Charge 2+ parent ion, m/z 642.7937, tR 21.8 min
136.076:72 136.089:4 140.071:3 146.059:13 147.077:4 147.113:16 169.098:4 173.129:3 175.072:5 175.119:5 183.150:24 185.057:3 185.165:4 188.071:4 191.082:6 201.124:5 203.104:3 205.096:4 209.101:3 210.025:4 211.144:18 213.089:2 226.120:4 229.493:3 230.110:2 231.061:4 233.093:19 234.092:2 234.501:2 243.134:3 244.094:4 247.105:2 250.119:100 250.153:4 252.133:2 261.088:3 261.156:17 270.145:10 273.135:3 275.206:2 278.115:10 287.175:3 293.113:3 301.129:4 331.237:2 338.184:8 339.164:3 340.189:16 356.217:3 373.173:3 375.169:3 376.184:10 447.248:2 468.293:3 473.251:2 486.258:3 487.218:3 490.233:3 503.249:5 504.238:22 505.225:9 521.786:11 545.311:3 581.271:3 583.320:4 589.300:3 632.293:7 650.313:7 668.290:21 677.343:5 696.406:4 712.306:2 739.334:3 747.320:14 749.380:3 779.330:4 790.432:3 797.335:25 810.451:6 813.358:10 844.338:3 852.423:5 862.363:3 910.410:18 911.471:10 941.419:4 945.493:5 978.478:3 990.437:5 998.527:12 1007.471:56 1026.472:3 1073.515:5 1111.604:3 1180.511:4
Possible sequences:
#1 NYPLEYEDNK, 99%
Monoisotopic mass: 1283.5670 Da; Error: +4.6 ppm; Matched intensity: 61%; Precursor neutral mass: 1283.573 Da; Order taken from the database: N1-Y2
Assigned peaks: 250.119: a2; 136.076: Y immonium; 1007.471: y8; 797.335: y6; 183.150: internal PL-28; 504.238: y8(2+); 668.290: y5; 211.144: internal PL; 910.410: y7; 261.156: y2; 147.113: y1; 340.189: internal PLE; 747.320: internal PLEYED; 278.115: b2; 376.184: y3; 505.225: y4; 632.293: internal PLEYE; 990.437: y8-17; 503.249: internal YPLE; 779.330: y6-18; 293.113: internal EY; 375.169: b3; 487.218: y4-18; 261.088: b2-17; 243.134: internal LE
Probable second peptide in the scan: SSLSTNIDHAIK, 2+, precursor 643.34. Ions: 175.072: b2; 331.237: y3; 468.293: y4; 583.320: y5; 696.406: y6; 810.451: y7; 998.527: y9

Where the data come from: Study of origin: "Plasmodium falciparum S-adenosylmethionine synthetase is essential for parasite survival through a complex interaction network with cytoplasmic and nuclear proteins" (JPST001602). The sample: organism: Plasmodium falciparum; strain: NF54; extract: streptavidin pull-down of biotinylated proteins; method: nanoLC-MS/MS Orbitrap Exploris 480 DDA positive mode. Digestion: trypsin. Precursors were fragmented using HCD.